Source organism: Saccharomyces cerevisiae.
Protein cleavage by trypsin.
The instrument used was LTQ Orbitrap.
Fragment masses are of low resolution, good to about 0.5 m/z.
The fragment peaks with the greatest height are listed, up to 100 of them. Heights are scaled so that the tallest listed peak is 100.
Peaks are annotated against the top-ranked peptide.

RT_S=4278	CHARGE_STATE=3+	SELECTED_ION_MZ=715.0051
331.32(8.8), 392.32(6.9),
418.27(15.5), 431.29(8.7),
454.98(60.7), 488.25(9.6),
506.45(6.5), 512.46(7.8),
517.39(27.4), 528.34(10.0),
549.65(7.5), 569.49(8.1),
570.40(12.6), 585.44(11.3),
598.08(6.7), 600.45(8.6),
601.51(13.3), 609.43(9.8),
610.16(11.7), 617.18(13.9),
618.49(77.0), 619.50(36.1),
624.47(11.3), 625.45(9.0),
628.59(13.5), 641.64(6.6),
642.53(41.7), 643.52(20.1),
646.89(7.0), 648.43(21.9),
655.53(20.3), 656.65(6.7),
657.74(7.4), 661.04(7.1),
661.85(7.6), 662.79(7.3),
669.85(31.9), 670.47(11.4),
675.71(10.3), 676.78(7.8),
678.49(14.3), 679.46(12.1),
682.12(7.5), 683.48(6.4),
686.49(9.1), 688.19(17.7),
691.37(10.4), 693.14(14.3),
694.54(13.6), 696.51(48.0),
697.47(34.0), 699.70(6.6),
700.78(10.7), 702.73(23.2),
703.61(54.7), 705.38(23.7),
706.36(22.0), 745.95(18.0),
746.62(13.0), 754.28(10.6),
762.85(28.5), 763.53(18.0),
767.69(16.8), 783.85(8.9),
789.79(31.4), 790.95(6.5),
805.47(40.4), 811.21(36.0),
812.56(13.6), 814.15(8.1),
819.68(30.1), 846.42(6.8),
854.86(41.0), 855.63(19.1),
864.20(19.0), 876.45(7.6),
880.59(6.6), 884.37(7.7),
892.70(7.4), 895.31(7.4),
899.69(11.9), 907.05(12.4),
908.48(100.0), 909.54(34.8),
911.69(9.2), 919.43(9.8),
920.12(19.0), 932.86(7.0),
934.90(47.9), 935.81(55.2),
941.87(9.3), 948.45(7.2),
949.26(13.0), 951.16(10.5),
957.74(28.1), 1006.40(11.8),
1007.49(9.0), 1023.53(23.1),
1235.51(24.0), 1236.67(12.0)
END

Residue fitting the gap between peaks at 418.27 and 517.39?
The peaks are 99.12 apart, matching valine (V) with residue mass 99.07.

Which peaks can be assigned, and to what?
y3 331.32, y4 418.27, y5 517.39, y8 908.48, y8++ 454.98, y9 1023.53, y9++ 512.46, y10++ 569.49, y11++ 598.08, y13++ 669.85, y15++ 762.85, y16++ 819.68, y18++ 957.74, b4 506.45, b7 805.47, b12 1235.51, b12++ 618.49, b15++ 814.15, b17++ 907.05, y18-H2O++ 948.45, b4-H2O 488.25, b12-H2O++ 609.43, y6 or a6 648.43, y8 isotope 909.54, b12 isotope 1236.67

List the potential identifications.
TKFEIGESGGNDPYMVSSPK (confident)